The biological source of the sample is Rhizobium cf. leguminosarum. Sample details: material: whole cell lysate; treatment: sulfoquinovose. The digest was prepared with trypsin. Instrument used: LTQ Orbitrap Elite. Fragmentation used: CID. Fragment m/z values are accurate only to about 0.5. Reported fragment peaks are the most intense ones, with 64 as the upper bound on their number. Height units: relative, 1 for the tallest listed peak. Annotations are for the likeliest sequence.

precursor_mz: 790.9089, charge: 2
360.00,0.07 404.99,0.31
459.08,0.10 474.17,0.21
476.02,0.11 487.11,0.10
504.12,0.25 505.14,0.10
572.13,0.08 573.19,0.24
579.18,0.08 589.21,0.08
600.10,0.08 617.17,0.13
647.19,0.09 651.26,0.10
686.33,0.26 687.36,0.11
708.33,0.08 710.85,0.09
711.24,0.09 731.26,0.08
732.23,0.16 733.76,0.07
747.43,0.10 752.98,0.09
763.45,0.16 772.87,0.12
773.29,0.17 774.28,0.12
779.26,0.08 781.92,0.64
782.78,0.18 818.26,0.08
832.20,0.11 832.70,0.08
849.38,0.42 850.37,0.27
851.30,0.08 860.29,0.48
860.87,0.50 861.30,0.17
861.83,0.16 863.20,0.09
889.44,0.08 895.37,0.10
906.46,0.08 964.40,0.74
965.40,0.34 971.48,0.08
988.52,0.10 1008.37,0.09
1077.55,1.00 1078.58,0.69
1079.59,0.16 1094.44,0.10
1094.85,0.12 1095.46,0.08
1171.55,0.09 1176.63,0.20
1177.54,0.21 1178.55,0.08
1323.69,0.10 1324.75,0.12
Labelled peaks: y4 = 474.17, y5 = 573.19, y6 = 686.33, y7 = 849.38, y8 = 964.40, y9 = 1077.55, y10 = 1176.63, y11 = 1323.69, y12++ = 710.85, b3 = 404.99, b4 = 504.12, b5 = 617.17, b6 = 732.23, b7 = 895.37, b8 = 1008.37, a5 = 589.21, precursor-H2O++ = 781.92, b4 isotope = 505.14, y6 isotope = 687.36, y7 isotope = 850.37, y8 isotope = 965.40, y9 isotope = 1078.58
Best candidate: C[Carbamidomethyl]PFVLDYIVDLAR
Probability: 98%
Runners-up: nothing close
Calculated monoisotopic mass: 1579.8069 Da
Cleavages seen: 9 of 12
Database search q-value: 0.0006
From protein: Bifunctional protein PutA (putA, A0A7Y2R0L6)
Observed mass: 1579.803 Da
Stretches of unproven order: D10-R13